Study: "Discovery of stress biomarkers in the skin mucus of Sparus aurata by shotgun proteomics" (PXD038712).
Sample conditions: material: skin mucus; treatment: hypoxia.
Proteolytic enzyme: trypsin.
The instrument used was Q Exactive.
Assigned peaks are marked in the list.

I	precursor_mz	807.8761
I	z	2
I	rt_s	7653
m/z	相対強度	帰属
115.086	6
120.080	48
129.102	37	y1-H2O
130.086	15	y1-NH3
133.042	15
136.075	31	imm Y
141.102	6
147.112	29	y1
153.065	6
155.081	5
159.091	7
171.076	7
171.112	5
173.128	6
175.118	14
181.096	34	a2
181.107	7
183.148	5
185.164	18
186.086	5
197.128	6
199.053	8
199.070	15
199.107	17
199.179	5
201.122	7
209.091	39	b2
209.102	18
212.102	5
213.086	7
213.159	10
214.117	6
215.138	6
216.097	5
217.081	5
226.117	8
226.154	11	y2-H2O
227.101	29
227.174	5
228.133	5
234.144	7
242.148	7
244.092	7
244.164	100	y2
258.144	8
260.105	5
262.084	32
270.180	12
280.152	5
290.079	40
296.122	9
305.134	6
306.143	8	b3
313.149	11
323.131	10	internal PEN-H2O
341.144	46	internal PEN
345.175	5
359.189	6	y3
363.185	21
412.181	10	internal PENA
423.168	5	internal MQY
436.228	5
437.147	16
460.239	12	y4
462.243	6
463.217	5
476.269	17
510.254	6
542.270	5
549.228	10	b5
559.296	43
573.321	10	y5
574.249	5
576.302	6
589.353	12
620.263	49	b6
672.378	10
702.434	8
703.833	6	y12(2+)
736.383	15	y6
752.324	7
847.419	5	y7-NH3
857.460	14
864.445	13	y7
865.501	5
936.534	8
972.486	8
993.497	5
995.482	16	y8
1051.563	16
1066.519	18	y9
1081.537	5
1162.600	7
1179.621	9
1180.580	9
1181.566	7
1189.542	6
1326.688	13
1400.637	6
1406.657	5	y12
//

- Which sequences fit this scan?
  (pyro)-QPPENAMQYLTDPK - 99%

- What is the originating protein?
  E1 ubiquitin-activating enzyme (uba1, A0A671UQN0), residues 691 to 704.

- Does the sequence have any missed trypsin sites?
  No.

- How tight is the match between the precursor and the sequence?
  Since the calculated m/z is 807.8771, the error works out to -1.2 ppm.